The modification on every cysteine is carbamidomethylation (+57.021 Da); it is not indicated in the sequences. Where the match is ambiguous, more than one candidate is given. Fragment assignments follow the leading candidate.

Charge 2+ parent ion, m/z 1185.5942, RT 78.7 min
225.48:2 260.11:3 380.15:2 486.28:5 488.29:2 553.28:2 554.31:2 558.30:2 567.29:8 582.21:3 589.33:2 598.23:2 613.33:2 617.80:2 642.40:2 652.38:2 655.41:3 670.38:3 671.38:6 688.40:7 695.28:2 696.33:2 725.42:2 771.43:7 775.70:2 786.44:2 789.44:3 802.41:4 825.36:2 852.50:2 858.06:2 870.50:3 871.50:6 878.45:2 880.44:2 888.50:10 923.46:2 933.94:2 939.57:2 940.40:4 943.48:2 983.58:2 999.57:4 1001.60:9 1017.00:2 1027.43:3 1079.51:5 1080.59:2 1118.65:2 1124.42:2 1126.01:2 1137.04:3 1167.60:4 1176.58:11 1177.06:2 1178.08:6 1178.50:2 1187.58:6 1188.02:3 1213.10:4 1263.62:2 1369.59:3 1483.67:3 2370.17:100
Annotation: 567.29 y4+, 696.33 y5+ +E, 825.36 y6+ +E, 940.40 y7+ +D, 1027.43 y8+ +S, 1369.59 y11+ +NLD, 1079.51 y19++, 488.29 b5+, 589.33 b6+ +T, 688.40 b7+ +V, 789.44 b8+ +T, 888.50 b9+ +V, 1001.60 b10+ +L, 670.38 b7-H2O+, 771.43 b8-H2O+, 870.50 b9-H2O+, 983.58 b10-H2O+, 1176.58 p-H2O++, 2370.17 p+
Rank 1: VIFGATVTVLNLDSDEEQTYR 0.99
Modified residues: none; Calculated mass: 2369.1751 Da; Intensity explained: 60%; Bond coverage: 12 of 20; From protein: Transcription elongation factor GreA (greA, P0A6W7); Protein positions: 86-106; Protein's organism: Escherichia coli; Precursor neutral mass: 2369.174 Da

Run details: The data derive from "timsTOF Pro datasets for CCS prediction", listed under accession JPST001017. The sample comes from Escherichia coli. Conditions of this sample: run type: fraction series; extract: tryptic digest, SCX StageTip fractionation; fraction: SCX fraction 1. Proteins were subjected to digestion with trypsin. Instrument | timsTOF Pro.